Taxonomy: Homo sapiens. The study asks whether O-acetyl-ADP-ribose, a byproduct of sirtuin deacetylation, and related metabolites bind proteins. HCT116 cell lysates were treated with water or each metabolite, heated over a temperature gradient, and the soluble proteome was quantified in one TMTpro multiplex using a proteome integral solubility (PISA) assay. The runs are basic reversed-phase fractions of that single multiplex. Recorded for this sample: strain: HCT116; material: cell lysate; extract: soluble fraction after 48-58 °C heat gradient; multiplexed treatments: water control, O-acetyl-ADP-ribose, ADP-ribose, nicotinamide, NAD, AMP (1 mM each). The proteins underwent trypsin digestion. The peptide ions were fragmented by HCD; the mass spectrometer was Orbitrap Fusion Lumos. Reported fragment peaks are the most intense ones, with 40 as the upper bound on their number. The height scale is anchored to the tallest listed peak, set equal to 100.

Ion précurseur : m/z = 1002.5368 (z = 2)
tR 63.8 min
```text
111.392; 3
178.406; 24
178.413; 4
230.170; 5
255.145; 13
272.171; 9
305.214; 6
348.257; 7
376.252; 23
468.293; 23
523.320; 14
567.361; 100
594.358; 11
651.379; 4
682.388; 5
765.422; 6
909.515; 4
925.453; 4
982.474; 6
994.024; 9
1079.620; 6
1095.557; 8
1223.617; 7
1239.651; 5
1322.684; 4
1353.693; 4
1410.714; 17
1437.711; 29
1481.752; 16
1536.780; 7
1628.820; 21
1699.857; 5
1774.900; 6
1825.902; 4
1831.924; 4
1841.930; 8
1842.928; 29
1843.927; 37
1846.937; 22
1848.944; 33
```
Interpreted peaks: 272.171 = y2 +PR, 468.293 = y4 +PV, 567.361 = y5 +V, 682.388 = y6 +D, 909.515 = y8 +QV, 1079.620 = y10 +GL, 1239.651 = y11 +C[Carbamidomethyl], 1353.693 = y12 +N, 1410.714 = y13 +G, 1481.752 = y14 +A, 1628.820 = y15 +F, 376.252 = b1 +[TMTpro]-A, 523.320 = b2 +F, 594.358 = b3 +A, 651.379 = b4 +G, 765.422 = b5 +N, 925.453 = b6 +C[Carbamidomethyl], 982.474 = b7 +G, 1095.557 = b8 +L, 1223.617 = b9 +Q, 1322.684 = b10 +V, 1437.711 = b11 +D, 1536.780 = b12 +V, 255.145 = y2-NH3, 348.257 = a1, 994.024 = p-NH3++, 305.214 = cleaved tag
Peptide: [TMTpro]-AFAGNC[Carbamidomethyl]GLQVDVPVPR, very strong
PTMs: a TMTpro tag on the N-terminus and carbamidomethylation on C6
Error: +0.4 ppm
Cleavages seen: 13 of 15
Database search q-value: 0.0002
Protein: Phosphoribosylformylglycinamidine synthase (PFAS, O15067)
Species: Homo sapiens
Peptide ends: one end was not made by the enzyme
Order not shown by the fragments: P13-V14, P15-R16